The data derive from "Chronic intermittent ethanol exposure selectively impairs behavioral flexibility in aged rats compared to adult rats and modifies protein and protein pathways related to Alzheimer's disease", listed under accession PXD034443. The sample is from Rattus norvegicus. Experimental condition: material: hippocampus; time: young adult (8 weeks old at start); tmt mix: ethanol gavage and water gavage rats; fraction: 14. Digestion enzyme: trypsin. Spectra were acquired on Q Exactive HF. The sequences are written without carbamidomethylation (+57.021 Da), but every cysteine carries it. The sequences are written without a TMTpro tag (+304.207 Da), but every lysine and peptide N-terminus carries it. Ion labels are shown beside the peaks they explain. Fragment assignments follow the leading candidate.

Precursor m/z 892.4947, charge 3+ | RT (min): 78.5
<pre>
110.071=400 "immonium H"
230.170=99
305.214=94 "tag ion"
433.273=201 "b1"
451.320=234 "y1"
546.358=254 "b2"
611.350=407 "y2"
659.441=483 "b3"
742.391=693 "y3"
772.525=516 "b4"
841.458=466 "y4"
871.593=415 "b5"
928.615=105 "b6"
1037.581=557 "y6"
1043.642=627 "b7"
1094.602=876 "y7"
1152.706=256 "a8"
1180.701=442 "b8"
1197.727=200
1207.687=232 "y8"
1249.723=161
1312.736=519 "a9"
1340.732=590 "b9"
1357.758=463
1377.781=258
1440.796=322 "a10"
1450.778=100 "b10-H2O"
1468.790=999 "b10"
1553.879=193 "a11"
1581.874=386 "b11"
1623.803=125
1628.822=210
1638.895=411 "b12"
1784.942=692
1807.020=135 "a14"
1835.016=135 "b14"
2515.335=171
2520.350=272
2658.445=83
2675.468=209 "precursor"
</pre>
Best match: QLILVGDHCQLGPVVMCK 0.99
Modified residues: only the fixed ones
Elemental formula: C105[13C]14H201N27[15N]4O31S3
Precursor mass error: +0.2 ppm
Share of listed intensity explained: 80%
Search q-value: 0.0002
Source protein: Regulator of nonsense transcripts 1 (Upf1, A0A0U1RS25)
Location: 662-679
Species: Rattus norvegicus
Residues whose order the peaks leave open: P13-V14